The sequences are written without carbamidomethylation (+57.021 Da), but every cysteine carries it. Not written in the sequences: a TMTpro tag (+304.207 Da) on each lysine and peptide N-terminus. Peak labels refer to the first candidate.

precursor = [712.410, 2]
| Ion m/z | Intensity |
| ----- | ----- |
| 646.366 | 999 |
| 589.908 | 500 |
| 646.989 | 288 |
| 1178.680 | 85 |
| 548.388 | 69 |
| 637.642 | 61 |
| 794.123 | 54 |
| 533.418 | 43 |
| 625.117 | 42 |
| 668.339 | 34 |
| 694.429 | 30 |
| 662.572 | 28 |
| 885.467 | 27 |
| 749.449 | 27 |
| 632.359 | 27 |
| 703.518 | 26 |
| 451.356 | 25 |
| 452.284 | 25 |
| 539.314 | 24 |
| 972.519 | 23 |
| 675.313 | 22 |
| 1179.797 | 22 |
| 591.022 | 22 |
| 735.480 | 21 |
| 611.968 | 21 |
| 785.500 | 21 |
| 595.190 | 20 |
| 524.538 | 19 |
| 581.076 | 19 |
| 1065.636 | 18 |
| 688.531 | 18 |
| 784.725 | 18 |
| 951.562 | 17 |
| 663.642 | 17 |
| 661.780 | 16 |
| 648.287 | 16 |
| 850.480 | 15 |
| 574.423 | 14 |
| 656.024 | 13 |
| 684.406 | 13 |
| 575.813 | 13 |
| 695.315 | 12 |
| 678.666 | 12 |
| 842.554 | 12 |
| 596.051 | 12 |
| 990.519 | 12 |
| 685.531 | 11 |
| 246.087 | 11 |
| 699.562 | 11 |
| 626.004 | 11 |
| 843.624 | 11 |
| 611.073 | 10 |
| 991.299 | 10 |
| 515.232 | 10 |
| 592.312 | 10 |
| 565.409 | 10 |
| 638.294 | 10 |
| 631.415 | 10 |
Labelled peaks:
452.284,b1
539.314,b2
749.449,b4
850.480,b5
951.562,b6
972.519,y9
1178.680,b8
Leading candidate: FSPLTTNLIN
Confidence: high
Molecular formula: C59[13C]7H107N13[15N]2O19
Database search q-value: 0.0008
Source protein: ATP synthase peripheral stalk subunit OSCP, mitochondrial (ATP5PO, P48047)
Protein's organism: Homo sapiens
Order not shown by the fragments: P3-L4, N7-L8, I9-N10

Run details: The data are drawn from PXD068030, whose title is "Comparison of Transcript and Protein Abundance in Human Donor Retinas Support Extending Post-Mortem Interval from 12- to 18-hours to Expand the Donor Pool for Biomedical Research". The sample was sourced from Homo sapiens. Recorded for this sample: material: retina (macular punch inferior to fovea); mixed in multiplex: post-mortem interval 12 h and 18 h, 7 donors; fraction: high pH fraction 30% acetonitrile. Protease used: trypsin. The instrument in this experiment was Orbitrap Eclipse; ions were fragmented by CID.